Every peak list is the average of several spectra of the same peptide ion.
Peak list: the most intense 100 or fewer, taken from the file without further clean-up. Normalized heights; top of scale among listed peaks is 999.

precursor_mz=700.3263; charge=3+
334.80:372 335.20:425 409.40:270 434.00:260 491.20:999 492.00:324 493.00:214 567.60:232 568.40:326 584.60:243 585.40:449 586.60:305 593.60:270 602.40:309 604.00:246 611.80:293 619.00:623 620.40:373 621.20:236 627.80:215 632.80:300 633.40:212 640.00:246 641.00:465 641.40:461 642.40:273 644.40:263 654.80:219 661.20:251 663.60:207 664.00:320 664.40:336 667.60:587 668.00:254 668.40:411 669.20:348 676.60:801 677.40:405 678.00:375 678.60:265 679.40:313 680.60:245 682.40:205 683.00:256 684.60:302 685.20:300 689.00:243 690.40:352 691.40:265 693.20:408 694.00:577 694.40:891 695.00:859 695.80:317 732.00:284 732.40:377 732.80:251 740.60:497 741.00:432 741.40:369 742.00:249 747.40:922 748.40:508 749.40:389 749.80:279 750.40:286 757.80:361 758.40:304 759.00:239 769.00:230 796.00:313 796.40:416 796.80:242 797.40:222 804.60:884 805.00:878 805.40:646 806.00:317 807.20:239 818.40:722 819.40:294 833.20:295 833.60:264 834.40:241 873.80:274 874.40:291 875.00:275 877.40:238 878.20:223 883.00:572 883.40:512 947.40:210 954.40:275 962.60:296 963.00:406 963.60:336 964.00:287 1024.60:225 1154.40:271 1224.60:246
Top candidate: KTQNIYEM[Oxidation]QEAGAQGVC[Carbamidomethyl]R
Probability correct: 99%
Runners-up: none in contention
Modified residues: oxidation on M8 and carbamidomethylation on C17 | Elemental formula: C85H139N27O31S2 | Calculated monoisotopic mass: 2097.9572 Da | Explained intensity: 29% | Backbone bonds with an ion: 12 of 17 | Order not fixed by the main ion series: K1-I5, Y6-E7
Annotated peaks: 335.20 (y2), 491.20 (y4), 585.40 (b5), 611.80 (y11²⁺), 641.40 (b10²⁺), 668.00 (b11-H2O²⁺ or y12-NH3²⁺), 676.60 (y12²⁺ or b11²⁺), 690.40 (y6), 694.40 (parent-H2O³⁺), 732.00 (b13-H2O²⁺), 741.00 (b13²⁺), 747.40 (y7), 757.80 (y13²⁺), 805.00 (b14²⁺), 818.40 (y8), 819.40 (y8 iso1), 833.60 (b15²⁺), 877.40 (b7), 883.00 (b16²⁺), 947.40 (y9), 963.00 (b17²⁺), 1024.60 (b8)

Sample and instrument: The biological material was derived from Danio rerio. Spectra were acquired by CID fragmentation. The fragment scans are low resolution (about ±0.5 m/z).